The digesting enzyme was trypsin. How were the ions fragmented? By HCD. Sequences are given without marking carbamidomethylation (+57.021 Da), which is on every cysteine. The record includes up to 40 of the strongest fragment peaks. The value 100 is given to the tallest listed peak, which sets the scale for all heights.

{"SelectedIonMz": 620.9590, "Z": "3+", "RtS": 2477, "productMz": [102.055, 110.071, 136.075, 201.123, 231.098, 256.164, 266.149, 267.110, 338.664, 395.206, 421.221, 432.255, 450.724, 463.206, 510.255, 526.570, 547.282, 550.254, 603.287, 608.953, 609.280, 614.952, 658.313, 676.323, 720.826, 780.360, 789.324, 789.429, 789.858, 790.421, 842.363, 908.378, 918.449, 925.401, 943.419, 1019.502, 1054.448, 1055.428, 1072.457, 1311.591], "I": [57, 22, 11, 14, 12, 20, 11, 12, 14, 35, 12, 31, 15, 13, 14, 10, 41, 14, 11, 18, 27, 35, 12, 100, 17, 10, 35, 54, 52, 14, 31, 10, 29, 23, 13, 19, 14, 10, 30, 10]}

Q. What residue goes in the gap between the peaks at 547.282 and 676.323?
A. That is a gap of 129.041, so it matches glutamate (E) (residue mass 129.043).

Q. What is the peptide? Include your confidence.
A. [+42.0106]-QLHEYETELEDERK, very strong

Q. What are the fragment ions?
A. 102.055 imm E; 110.071 imm H; 136.075 imm Y; 231.098 int. ET; 256.164 a_2+; 266.149 b_2-H2O+; 267.110 int. HE; 338.664 y_5++; 395.206 y_6++; 421.221 b_3+; 432.255 y_3+; 450.724 y_7-H2O++; 463.206 b_7-H2O++; 510.255 y_8++; 526.570 y_12+++; 547.282 y_4+; 550.254 b_4+; 614.952 precursor-H2O+++; 658.313 y_5-H2O+; 676.323 y_5+; 720.826 y_11++; 780.360 y_12-H2O++; 842.363 b_6+; 918.449 y_7+; 925.401 b_7-H2O+; 943.419 b_7+; 1019.502 y_8+; 1054.448 b_8-H2O+; 1055.428 b_8-NH3+; 1072.457 b_8+; 1311.591 y_10+